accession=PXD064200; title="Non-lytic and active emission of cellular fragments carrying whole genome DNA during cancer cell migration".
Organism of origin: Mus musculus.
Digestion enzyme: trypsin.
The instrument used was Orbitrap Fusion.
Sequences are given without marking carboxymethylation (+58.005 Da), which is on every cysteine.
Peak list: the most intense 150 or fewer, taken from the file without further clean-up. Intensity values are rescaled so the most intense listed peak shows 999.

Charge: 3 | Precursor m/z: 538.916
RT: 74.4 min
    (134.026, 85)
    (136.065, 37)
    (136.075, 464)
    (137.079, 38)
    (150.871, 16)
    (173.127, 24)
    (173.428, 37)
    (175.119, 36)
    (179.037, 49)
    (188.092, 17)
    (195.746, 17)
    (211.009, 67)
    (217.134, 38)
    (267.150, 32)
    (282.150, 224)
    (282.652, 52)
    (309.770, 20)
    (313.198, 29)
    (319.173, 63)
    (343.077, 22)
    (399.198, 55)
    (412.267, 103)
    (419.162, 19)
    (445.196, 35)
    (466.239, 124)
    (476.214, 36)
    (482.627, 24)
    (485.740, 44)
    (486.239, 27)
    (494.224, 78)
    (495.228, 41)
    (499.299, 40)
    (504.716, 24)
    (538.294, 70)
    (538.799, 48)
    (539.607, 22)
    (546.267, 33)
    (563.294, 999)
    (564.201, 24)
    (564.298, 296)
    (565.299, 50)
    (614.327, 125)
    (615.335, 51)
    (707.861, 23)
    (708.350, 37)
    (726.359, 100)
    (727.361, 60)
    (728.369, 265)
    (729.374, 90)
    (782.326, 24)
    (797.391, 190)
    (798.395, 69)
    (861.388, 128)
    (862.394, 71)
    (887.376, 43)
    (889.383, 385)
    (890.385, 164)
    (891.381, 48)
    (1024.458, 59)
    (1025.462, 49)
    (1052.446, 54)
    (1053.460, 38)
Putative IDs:
  RGVVSDNCYPFSGR 99%
Modified residues: only the fixed ones | Elemental formula: C68H103N21O23S | Monoisotopic mass: 1613.7256 Da | Explained intensity: 77% | Cleavages seen: 10 of 13 | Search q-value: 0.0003 | From protein: Tubulointerstitial nephritis antigen-like (Tinagl1, Q99JR5) | Residues: 284-297 | Organism: Mus musculus | Precursor neutral mass: 1613.726 Da | Order not shown by the fragments: R1-V3, S12-G13
Marked peaks:
imm. Y: 136.075
imm. Y isotope: 137.079
y1: 175.119
y5++: 282.150
y5++ isotope: 282.652
b3: 313.198
y3: 319.173
b4: 412.267
b8++: 445.196
y4: 466.239
int(YPFS): 495.228
b5: 499.299
y5-NH3: 546.267
y5: 563.294
y5 isotope: 564.298
y5 2nd isotope: 565.299
b6: 614.327
b6 isotope: 615.335
y6-H2O: 708.350
y6: 726.359
y6 isotope: 727.361
b7: 728.369
b7 isotope: 729.374
a8: 861.388
a8 isotope: 862.394
y7: 887.376
b8: 889.383
b8 isotope: 890.385
b8 2nd isotope: 891.381
a9: 1024.458
a9 isotope: 1025.462
b9: 1052.446